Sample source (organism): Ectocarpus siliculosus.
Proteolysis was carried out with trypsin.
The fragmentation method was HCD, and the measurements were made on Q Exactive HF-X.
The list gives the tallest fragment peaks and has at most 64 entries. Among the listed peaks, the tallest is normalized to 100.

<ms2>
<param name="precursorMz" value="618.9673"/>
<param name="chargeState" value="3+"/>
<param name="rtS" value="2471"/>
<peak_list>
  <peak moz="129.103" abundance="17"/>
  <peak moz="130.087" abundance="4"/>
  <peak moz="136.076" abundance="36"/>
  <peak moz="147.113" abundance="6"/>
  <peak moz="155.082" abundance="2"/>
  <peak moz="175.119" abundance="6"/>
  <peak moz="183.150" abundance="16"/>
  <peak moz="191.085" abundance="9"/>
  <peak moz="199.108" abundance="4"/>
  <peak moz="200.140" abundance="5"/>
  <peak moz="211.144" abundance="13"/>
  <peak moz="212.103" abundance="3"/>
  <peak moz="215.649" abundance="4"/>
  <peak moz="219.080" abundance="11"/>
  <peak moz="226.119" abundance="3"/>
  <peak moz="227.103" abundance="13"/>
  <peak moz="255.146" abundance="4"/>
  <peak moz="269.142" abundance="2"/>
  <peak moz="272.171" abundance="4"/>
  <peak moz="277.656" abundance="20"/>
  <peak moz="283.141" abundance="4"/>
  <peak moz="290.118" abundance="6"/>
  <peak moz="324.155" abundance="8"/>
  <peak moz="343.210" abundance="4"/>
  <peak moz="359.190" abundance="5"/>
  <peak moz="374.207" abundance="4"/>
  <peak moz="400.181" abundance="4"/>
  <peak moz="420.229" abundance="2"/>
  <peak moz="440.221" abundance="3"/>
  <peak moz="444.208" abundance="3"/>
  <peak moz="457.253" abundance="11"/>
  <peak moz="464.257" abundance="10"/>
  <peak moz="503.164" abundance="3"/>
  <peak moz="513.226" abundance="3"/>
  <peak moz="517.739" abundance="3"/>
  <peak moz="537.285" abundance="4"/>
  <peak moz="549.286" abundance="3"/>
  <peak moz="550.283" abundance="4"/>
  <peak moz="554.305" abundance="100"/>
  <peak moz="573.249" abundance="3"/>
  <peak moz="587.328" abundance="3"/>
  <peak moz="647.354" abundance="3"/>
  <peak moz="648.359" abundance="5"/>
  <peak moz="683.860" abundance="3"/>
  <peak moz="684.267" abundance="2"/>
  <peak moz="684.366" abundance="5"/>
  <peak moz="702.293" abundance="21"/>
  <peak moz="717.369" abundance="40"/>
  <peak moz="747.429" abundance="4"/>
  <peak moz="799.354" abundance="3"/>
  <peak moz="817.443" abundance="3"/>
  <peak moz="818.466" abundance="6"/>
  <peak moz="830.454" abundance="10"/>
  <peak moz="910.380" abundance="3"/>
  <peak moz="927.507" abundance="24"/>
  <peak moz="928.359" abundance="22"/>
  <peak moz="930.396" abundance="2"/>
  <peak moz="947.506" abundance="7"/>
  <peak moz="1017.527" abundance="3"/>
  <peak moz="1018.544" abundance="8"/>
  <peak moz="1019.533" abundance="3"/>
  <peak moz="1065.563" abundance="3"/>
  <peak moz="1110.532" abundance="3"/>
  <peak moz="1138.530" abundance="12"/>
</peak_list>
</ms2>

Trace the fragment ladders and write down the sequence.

With a charge of 3+, the precursor at m/z 618.9673 amounts to 1853.880 Da as a neutral molecule.

y ions in order from the C-terminus, measured from water plus a proton (19.018):
y1 175.119: +156.101 = R
y2 272.171: +97.052 = P
y3 343.210: +71.039 = A
y4 457.253: +114.043 = N
y5 554.305: +97.052 = P
y6 717.369: +163.064 = Y
y7 830.454: +113.085 = L/I
y8 927.507: +97.053 = P
Difference between MH+ and the last y ion: 927.38 = a gap that this step does not resolve

Start at 1.007 (a proton) and follow the b series from the N-terminus:
b2 200.140: +199.133 = a gap consistent with A + K
b4 444.208: +244.068 = a gap consistent with D + E
b5 573.249: +129.041 = E
b6 702.293: +129.044 = E
b7 799.354: +97.061 = P
b? 1138.530: +339.176 = a gap that this step does not resolve

Given the precursor mass, the b ion at 799.354 and the y ion at 927.507 break bonds that are 129.03 apart: E

Sequence with mass gaps: {199.133}{244.068}EEPEPLYPNAPR. I and L are not distinguished.

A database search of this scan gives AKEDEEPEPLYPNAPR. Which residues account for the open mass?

The gap of 199.133 is AK, calculated 199.132.
The gap of 244.068 is ED, calculated 244.070.
The whole peptide comes to 1853.880 Da, against 1853.880 measured.

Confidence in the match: 99%
What each peak is: {"y1": 175.119, "y2": 272.171, "y3": 343.210, "y4": 457.253, "y5": 554.305, "y5^2": 277.656, "y6": 717.369, "y6^2": 359.190, "y7": 830.454, "y8": 927.507, "y8^2": 464.257, "b2": 200.140, "b4": 444.208, "b5": 573.249, "b6": 702.293, "b7": 799.354, "b7^2": 400.181, "b9^2": 513.226, "b10": 1138.530, "y2-NH3": 255.146, "y5-NH3": 537.285, "y5-NH3^2": 269.142, "b8-H2O": 910.380, "a10": 1110.532, "internal-PL-CO": 183.150, "internal-EP-CO": 199.108, "internal-PL": 211.144, "internal-PN": 212.103, "internal-EP": 227.103, "internal-PNA": 283.141, "internal-PEP": 324.155, "internal-PLY": 374.207, "internal-EDEE": 503.164, "immonium Y": 136.076}